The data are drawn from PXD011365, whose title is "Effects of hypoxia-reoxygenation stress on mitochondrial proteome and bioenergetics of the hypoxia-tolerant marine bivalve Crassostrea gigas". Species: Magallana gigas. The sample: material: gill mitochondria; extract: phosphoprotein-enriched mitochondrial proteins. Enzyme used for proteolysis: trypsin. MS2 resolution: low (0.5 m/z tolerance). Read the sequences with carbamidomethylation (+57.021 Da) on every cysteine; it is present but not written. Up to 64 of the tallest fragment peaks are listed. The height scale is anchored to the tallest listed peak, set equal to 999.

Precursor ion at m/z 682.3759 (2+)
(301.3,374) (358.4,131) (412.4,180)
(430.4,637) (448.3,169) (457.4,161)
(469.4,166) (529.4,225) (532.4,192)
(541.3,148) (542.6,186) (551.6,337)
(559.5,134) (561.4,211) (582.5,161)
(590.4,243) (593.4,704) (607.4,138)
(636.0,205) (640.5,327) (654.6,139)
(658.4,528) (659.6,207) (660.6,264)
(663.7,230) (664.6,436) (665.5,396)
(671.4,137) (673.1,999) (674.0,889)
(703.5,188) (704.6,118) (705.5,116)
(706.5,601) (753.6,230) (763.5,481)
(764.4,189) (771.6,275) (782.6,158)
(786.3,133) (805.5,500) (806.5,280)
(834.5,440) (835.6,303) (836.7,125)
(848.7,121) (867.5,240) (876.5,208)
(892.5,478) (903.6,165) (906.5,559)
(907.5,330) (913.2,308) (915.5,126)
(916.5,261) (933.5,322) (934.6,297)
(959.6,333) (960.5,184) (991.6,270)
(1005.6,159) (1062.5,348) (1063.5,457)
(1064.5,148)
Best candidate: STAIVSVIYPEGK (confidence 98%)
PTMs: none
Calculated mass: 1362.7395 Da
Mass error: -1.6 ppm
Intensity explained: 34%
Cleavages seen: 6 of 12
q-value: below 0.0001
Precursor neutral mass: 1362.737 Da
Residues the ladder does not order: S1-I4, P10-K13
Annotated peaks: p-18^2+ (673.1) | y5 (593.4) | y4 (430.4) | y6 (706.5) | b7 (658.4) | y7 (805.5) | y8 (892.5) | b7-18 (640.5) | y7 iso1 (806.5) | b8 (771.6) | y9 (991.6) | b9-18 (916.5) | b8-18 (753.6) | b6-18 (541.3) | b6 (559.5)